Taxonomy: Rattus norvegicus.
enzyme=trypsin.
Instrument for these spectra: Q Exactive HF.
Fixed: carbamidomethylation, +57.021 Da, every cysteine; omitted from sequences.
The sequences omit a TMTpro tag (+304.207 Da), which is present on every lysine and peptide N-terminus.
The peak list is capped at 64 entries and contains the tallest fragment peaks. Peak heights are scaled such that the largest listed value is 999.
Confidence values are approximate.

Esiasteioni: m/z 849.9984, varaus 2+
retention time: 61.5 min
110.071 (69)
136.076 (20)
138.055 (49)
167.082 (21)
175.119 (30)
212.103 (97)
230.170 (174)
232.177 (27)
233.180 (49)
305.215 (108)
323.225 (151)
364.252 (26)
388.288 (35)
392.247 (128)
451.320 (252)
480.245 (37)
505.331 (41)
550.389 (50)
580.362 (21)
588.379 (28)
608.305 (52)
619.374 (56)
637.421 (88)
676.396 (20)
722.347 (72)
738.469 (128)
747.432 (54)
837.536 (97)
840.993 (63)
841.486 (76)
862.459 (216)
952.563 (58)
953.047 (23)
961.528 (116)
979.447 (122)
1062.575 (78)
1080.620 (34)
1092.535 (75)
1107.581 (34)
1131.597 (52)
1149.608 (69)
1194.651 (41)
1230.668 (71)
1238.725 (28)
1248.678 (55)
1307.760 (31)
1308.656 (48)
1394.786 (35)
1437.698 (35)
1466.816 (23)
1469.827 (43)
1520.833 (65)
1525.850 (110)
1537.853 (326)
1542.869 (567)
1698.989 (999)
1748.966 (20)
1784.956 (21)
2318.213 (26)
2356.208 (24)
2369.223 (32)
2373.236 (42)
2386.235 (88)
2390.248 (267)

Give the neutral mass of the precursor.
Applying (m/z − 1.00728) × 2 yields 1697.982 Da.

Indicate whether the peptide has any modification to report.
No reportable modification.

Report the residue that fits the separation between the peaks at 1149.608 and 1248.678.
The gap comes to 99.070. The residue that fits is valine (V), residue mass 99.068.

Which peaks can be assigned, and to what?
p+ (1698.989), y1+ (451.320), b5+ (862.459), y4+ (738.469), b1+ (392.247), b6+ (961.528), cleaved tag (305.215), y5+ (837.536), y3+ (637.421), b7+ (1062.575), p-NH3++ (841.486), b9-H2O+ (1230.668), b8+ (1149.608), p-H2O++ (840.993), y6+ (952.563), b3+ (619.374), b9+ (1248.678), b4+ (747.432), b8-H2O+ (1131.597), y2+ (550.389), b2+ (505.331), y7+ (1080.620), y9+ (1307.760), a1+ (364.252)

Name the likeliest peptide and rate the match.
SLNQDVTSVK, probability 0.99